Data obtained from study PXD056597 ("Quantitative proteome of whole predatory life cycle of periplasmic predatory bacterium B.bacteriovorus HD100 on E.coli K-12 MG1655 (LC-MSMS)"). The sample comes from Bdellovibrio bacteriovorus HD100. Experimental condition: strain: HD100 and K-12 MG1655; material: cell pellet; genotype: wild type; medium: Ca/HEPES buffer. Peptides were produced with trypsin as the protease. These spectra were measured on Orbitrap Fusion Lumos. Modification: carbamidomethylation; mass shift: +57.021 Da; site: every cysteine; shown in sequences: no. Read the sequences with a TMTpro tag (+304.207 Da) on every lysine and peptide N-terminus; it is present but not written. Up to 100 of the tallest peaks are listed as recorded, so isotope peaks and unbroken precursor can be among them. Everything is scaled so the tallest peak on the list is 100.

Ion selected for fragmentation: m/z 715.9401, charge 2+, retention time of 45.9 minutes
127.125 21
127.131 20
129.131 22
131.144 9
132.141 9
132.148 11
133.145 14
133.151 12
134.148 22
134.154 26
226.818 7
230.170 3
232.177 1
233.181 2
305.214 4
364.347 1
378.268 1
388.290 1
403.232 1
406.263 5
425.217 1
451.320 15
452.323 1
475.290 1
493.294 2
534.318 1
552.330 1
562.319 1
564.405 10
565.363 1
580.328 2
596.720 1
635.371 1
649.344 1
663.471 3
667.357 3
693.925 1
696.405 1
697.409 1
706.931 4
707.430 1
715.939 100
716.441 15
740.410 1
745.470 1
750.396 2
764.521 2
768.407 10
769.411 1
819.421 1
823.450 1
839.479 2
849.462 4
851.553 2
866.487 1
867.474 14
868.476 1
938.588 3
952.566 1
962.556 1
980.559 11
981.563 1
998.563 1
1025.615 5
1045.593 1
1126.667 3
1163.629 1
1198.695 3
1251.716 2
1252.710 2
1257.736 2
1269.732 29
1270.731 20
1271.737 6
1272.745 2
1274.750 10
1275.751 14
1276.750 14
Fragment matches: 451.320 y1 +K, 564.405 y2 +I, 663.471 y3 +V, 764.521 y4 +T, 851.553 y5 +S, 938.588 y6 +S, 1025.615 y7 +S, 406.263 b1 +T, 493.294 b2 +S, 580.328 b3 +S, 667.357 b4 +S, 768.407 b5 +T, 867.474 b6 +V, 980.559 b7 +I, 562.319 b3-H2O, 649.344 b4-H2O, 750.396 b5-H2O, 849.462 b6-H2O, 962.556 b7-H2O, 378.268 a1, 552.330 a3, 740.410 a5, 839.479 a6, 952.566 a7, 706.931 precursor-H2O++, 715.939 precursor++, 305.214 tag ion, 127.125 tag reporter, 127.131 tag reporter, 129.131 tag reporter, 131.144 tag reporter, 132.141 tag reporter, 132.148 tag reporter, 133.145 tag reporter, 133.151 tag reporter, 134.148 tag reporter, 134.154 tag reporter, 452.323 y1 isotope, 707.430 precursor-H2O++ isotope, 716.441 precursor++ isotope, 769.411 b5 isotope, 868.476 b6 isotope, 981.563 b7 isotope
Peptide: TSSSTVIK
P(correct): 0.99
Elemental formula: C50[13C]14H113N11[15N]4O20
Matched intensity: 74%
Protein match: TIGR04552 family protein (Bd1843, Q6MM05)
Protein positions: 181-188
Organism: Bdellovibrio bacteriovorus
Order not fixed by the main ion series: none